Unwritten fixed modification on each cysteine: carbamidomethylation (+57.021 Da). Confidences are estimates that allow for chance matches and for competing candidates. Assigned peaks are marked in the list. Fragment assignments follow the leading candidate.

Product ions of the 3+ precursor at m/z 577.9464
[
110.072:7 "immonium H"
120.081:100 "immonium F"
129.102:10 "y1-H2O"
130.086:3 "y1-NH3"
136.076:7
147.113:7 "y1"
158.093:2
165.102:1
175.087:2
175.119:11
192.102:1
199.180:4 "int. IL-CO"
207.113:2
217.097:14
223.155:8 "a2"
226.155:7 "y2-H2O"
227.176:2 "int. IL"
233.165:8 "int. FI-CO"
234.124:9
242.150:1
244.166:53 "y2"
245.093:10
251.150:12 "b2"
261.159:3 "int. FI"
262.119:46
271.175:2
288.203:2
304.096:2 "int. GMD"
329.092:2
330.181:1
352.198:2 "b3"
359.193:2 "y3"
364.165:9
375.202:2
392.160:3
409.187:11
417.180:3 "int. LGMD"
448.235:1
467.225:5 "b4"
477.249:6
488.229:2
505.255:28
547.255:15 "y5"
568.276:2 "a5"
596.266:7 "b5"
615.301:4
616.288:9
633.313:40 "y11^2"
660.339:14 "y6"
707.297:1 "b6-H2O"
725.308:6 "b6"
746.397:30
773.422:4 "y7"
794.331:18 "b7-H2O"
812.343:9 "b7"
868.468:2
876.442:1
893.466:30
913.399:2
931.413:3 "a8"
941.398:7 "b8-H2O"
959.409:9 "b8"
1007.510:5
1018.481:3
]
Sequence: HITDEESFILGMDPK (very strong, 99%)
PTMs: none
Theoretical neutral mass: 1730.8185 Da
Precursor mass error: -0.7 ppm
Matched intensity: 58%
Bonds covered: 12 of 14
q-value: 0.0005

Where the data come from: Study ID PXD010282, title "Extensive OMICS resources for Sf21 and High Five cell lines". Organisms in this study: Spodoptera frugiperda and Trichoplusia ni. Proteolysis: trypsin. Processing: isotope clusters collapsed and converted to charge 1; other peaks left as measured.